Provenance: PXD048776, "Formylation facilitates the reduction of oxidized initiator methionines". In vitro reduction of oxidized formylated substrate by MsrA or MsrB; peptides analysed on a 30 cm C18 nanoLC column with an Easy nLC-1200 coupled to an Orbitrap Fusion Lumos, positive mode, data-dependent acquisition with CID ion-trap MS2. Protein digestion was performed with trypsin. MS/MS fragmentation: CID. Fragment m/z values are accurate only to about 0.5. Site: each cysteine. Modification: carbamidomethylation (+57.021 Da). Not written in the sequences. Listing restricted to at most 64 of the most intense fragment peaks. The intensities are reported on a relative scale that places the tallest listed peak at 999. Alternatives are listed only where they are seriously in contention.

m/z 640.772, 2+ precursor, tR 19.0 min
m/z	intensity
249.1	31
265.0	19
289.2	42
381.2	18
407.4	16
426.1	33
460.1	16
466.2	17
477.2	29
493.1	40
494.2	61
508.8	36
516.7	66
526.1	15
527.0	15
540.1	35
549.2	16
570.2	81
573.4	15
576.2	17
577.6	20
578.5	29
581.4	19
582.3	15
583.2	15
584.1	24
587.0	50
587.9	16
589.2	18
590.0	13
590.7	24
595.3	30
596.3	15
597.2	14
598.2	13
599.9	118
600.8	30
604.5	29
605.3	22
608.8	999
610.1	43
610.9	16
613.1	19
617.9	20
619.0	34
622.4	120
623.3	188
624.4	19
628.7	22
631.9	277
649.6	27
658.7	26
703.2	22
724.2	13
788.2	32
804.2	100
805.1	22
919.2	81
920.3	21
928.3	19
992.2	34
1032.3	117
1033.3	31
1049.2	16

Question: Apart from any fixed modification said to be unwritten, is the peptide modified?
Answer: Yes, the peptide carries oxidation on M2 and dioxidation on M6.

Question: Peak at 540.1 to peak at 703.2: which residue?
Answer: A gap of 163.1 fits methionine (M) with dioxidation, residue mass 163.0.

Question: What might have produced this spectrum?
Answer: TM(ox)LDTM(diox)NHGGR 90%

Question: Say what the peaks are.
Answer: y3 289.2, y4 426.1, y5 540.1, y6 703.2, y7 804.2, y8 919.2, y9 1032.3, b2 249.1, b4 477.2, b8 992.2, prec-H2O++ 631.9, y7 isotope 805.1, y8 isotope 920.3, y9 isotope 1033.3

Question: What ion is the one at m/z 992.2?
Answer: Ion: b8. m/z: 992.2. Corresponds to the first 8 residues (TMLDTMNH), charge 1+.

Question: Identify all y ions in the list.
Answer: y3, y4, y5, y6, y7, y8 and y9.